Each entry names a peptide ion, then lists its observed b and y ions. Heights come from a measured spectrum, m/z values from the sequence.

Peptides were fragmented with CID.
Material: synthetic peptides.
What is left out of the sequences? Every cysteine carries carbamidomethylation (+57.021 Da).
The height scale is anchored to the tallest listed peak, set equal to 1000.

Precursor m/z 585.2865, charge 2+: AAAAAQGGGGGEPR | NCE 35
mz 175.12 intens 40 "y1"
mz 214.12 intens 110 "b3"
mz 272.17 intens 560 "y2"
mz 285.16 intens 210 "b4"
mz 356.19 intens 280 "b5"
mz 401.21 intens 110 "y3"
mz 407.69 intens 20 "y9^2"
mz 443.21 intens 50 "y10^2"
mz 458.24 intens 110 "y4"
mz 478.73 intens 140 "y11^2"
mz 484.25 intens 330 "b6"
mz 514.25 intens 340 "y12^2"
mz 515.26 intens 190 "y5"
mz 541.27 intens 140 "b7"
mz 549.77 intens 300 "y13^2"
mz 572.28 intens 200 "y6"
mz 598.29 intens 50 "b8"
mz 629.30 intens 290 "y7"
mz 655.32 intens 60 "b9"
mz 686.32 intens 1000 "y8"
mz 712.34 intens 70 "b10"
mz 769.36 intens 80 "b11"
mz 814.38 intens 590 "y9"
mz 885.42 intens 410 "y10"
mz 898.40 intens 580 "b12"
mz 956.45 intens 80 "y11"
mz 995.45 intens 40 "b13"
mz 1027.49 intens 30 "y12"

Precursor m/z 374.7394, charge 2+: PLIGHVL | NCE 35
mz 132.10 intens 10 "y1"
mz 211.14 intens 420 "b2"
mz 213.13 intens 20 "y4^2"
mz 231.17 intens 150 "y2"
mz 259.66 intens 250 "b5^2"
mz 309.19 intens 730 "b6^2"
mz 324.23 intens 60 "b3"
mz 326.21 intens 90 "y6^2"
mz 381.25 intens 30 "b4"
mz 425.25 intens 180 "y4"
mz 518.31 intens 640 "b5"
mz 538.33 intens 1000 "y5"
mz 617.38 intens 70 "b6"
mz 651.42 intens 420 "y6"

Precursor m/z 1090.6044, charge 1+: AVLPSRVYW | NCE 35
mz 368.16 intens 20 "y2"
mz 381.25 intens 40 "b4"
mz 467.23 intens 10 "y3"
mz 468.28 intens 20 "b5"
mz 623.33 intens 160 "y4"
mz 624.38 intens 1000 "b6"
mz 710.36 intens 60 "y5"
mz 723.45 intens 410 "b7"
mz 807.41 intens 600 "y6"
mz 886.51 intens 850 "b8"
mz 920.50 intens 210 "y7"
mz 1019.57 intens 50 "y8"

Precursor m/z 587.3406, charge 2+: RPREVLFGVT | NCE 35
mz 219.13 intens 20 "y2"
mz 254.16 intens 230 "b2"
mz 276.16 intens 20 "y3"
mz 319.69 intens 30 "b5^2"
mz 376.23 intens 110 "b6^2"
mz 410.26 intens 120 "b3"
mz 423.22 intens 30 "y4"
mz 449.77 intens 220 "b7^2"
mz 460.76 intens 30 "y8^2"
mz 478.28 intens 960 "b8^2"
mz 527.81 intens 1000 "b9^2"
mz 539.30 intens 30 "b4"
mz 635.38 intens 20 "y6"
mz 638.37 intens 20 "b5"
mz 751.46 intens 30 "b6"
mz 764.42 intens 10 "y7"
mz 898.53 intens 30 "b7"
mz 920.52 intens 280 "y8"
mz 955.55 intens 100 "b8"
mz 1017.57 intens 140 "y9"
mz 1054.62 intens 20 "b9"

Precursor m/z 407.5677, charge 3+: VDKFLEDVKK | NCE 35
mz 147.11 intens 90 "y1"
mz 172.10 intens 10 "b3^2"
mz 187.64 intens 180 "y3^2"
mz 215.10 intens 80 "b2"
mz 245.16 intens 120 "y4^2"
mz 275.21 intens 60 "y2"
mz 302.18 intens 20 "b5^2"
mz 309.68 intens 30 "y5^2"
mz 343.20 intens 70 "b3"
mz 366.22 intens 80 "y6^2"
mz 374.28 intens 130 "y3"
mz 424.21 intens 40 "b7^2"
mz 439.75 intens 100 "y7^2"
mz 473.75 intens 60 "b8^2"
mz 489.30 intens 250 "y4"
mz 490.27 intens 120 "b4"
mz 503.80 intens 400 "y8^2"
mz 537.80 intens 50 "b9^2"
mz 561.31 intens 1000 "y9^2"
mz 603.35 intens 50 "b5"
mz 618.35 intens 110 "y5"
mz 731.43 intens 40 "y6"
mz 732.39 intens 60 "b6"
mz 847.42 intens 70 "b7"
mz 878.50 intens 70 "y7"
mz 946.49 intens 30 "b8"

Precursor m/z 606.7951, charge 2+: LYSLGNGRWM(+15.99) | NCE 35
mz 277.15 intens 452 "b2"
mz 340.15 intens 48 "y5^2"
mz 352.13 intens 214 "y2"
mz 364.19 intens 333 "b3"
mz 425.21 intens 48 "y7^2"
mz 431.23 intens 286 "b8^2"
mz 468.72 intens 548 "y8^2"
mz 477.27 intens 143 "b4"
mz 508.23 intens 190 "y3"
mz 524.27 intens 762 "b9^2"
mz 534.29 intens 167 "b5"
mz 550.25 intens 810 "y9^2"
mz 565.26 intens 571 "y4"
mz 648.34 intens 95 "b6"
mz 679.30 intens 286 "y5"
mz 705.36 intens 71 "b7"
mz 736.32 intens 881 "y6"
mz 849.40 intens 286 "y7"
mz 861.46 intens 238 "b8"
mz 936.44 intens 762 "y8"
mz 1047.54 intens 1000 "b9"
mz 1099.50 intens 48 "y9"

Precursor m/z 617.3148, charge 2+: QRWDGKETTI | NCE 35
mz 233.15 intens 107 "y2"
mz 285.17 intens 143 "b2"
mz 334.20 intens 36 "y3"
mz 386.20 intens 36 "b6^2"
mz 450.72 intens 143 "b7^2"
mz 463.24 intens 71 "y4"
mz 471.25 intens 107 "b3"
mz 501.24 intens 322 "b8^2"
mz 551.77 intens 786 "b9^2"
mz 553.29 intens 107 "y9^2"
mz 586.27 intens 1000 "b4"
mz 591.33 intens 179 "y5"
mz 643.29 intens 143 "b5"
mz 648.36 intens 428 "y6"
mz 771.39 intens 393 "b6"
mz 900.43 intens 250 "b7"
mz 949.46 intens 71 "y8"
mz 1001.48 intens 71 "b8"

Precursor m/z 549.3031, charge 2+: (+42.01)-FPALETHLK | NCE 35
mz 287.14 intens 20 "b2"
mz 358.18 intens 20 "b3"
mz 454.76 intens 1000 "y8^2"
mz 471.26 intens 10 "b4"
mz 498.30 intens 30 "y4"
mz 627.35 intens 50 "y5"
mz 701.35 intens 10 "b6"
mz 740.43 intens 60 "y6"
mz 811.47 intens 30 "y7"
mz 908.52 intens 20 "y8"
mz 951.49 intens 10 "b8"

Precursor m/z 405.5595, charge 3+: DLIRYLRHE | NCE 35
mz 148.06 intens 20 "y1"
mz 229.12 intens 70 "b2"
mz 249.66 intens 20 "b4^2"
mz 277.66 intens 30 "y4^2"
mz 285.12 intens 10 "y2"
mz 342.20 intens 30 "b3"
mz 359.19 intens 30 "y5^2"
mz 387.73 intens 120 "b6^2"
mz 437.24 intens 100 "y6^2"
mz 441.22 intens 40 "y3"
mz 493.78 intens 1000 "y7^2"
mz 498.30 intens 40 "b4"
mz 534.31 intens 90 "b8^2"
mz 550.32 intens 40 "y8^2"

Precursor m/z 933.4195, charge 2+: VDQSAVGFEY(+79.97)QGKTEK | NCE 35
mz 343.16 intens 20 "b3"
mz 377.20 intens 60 "y3"
mz 430.19 intens 10 "b4"
mz 501.23 intens 100 "b5"
mz 505.30 intens 20 "y4"
mz 562.32 intens 70 "y5"
mz 600.30 intens 80 "b6"
mz 633.77 intens 40 "y10^2"
mz 657.32 intens 20 "b7"
mz 683.31 intens 50 "y11^2"
mz 690.38 intens 50 "y6"
mz 718.83 intens 60 "y12^2"
mz 745.32 intens 20 "b13^2"
mz 762.34 intens 120 "y13^2"
mz 804.39 intens 30 "b8"
mz 826.37 intens 70 "y14^2"
mz 860.37 intens 30 "b15^2"
mz 883.89 intens 250 "y15^2"
mz 1062.45 intens 160 "y8"
mz 1176.46 intens 30 "b10"
mz 1209.52 intens 170 "y9"
mz 1266.54 intens 1000 "y10"
mz 1304.52 intens 40 "b11"
mz 1361.54 intens 10 "b12"
mz 1365.61 intens 290 "y11"
mz 1436.65 intens 70 "y12"
mz 1489.64 intens 50 "b13"
mz 1523.68 intens 40 "y13"
mz 1590.68 intens 10 "b14"
mz 1719.73 intens 30 "b15"

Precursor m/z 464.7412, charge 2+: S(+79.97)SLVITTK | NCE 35
mz 147.11 intens 150 "y1"
mz 248.16 intens 240 "y2"
mz 255.04 intens 160 "b2"
mz 281.18 intens 20 "y5^2"
mz 337.73 intens 90 "y6^2"
mz 349.21 intens 1000 "y3"
mz 368.12 intens 130 "b3"
mz 381.24 intens 20 "y7^2"
mz 561.36 intens 830 "y5"
mz 580.27 intens 200 "b5"
mz 674.44 intens 380 "y6"
mz 681.32 intens 40 "b6"
mz 782.37 intens 50 "b7"

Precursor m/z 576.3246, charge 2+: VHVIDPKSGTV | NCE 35
mz 237.13 intens 520 "b2"
mz 246.14 intens 10 "y5^2"
mz 282.66 intens 30 "b5^2"
mz 294.67 intens 10 "y6^2"
mz 336.20 intens 550 "b3"
mz 363.19 intens 20 "y4"
mz 395.23 intens 20 "b7^2"
mz 438.75 intens 20 "b8^2"
mz 449.29 intens 180 "b4"
mz 458.26 intens 40 "y9^2"
mz 467.26 intens 40 "b9^2"
mz 491.28 intens 60 "y5"
mz 517.79 intens 270 "b10^2"
mz 526.79 intens 450 "y10^2"
mz 564.31 intens 930 "b5"
mz 588.34 intens 1000 "y6"
mz 661.37 intens 10 "b6"
mz 703.36 intens 140 "y7"
mz 789.46 intens 30 "b7"
mz 816.45 intens 610 "y8"
mz 915.51 intens 810 "y9"
mz 933.52 intens 20 "b9"
mz 1034.56 intens 20 "b10"